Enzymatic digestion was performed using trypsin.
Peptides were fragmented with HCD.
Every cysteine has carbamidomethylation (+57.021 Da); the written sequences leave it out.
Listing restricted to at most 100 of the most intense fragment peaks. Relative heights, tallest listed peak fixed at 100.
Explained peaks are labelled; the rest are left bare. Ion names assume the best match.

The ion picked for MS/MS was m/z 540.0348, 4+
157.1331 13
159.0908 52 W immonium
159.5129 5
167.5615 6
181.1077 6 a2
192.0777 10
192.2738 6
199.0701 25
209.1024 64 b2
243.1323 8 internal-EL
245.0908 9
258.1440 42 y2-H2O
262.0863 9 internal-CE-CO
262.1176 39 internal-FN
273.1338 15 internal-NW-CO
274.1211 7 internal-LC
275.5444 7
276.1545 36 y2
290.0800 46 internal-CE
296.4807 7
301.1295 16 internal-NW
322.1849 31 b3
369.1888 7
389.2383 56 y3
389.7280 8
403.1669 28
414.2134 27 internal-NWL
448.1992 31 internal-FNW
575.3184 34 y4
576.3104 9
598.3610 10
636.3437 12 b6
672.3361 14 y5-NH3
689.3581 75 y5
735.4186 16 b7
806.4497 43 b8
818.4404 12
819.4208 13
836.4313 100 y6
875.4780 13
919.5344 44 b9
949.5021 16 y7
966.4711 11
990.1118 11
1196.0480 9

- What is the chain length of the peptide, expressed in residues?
  18 amino acid residues.

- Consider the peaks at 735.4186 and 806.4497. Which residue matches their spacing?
  The step is 71.0311; alanine (A) has residue mass 71.0371 and matches it.

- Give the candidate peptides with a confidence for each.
  AHIKDAVALCELFNWLEK
How sure: almost certain, 99%

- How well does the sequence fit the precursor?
  The error is +0.6 ppm relative to the theoretical m/z of 540.0345.

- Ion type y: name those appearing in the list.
  y2, y3, y4, y5, y6 and y7.

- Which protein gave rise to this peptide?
  Xaa-Pro aminopeptidase 1 (XPNPEP1, Q9NQW7), residues 333 to 350.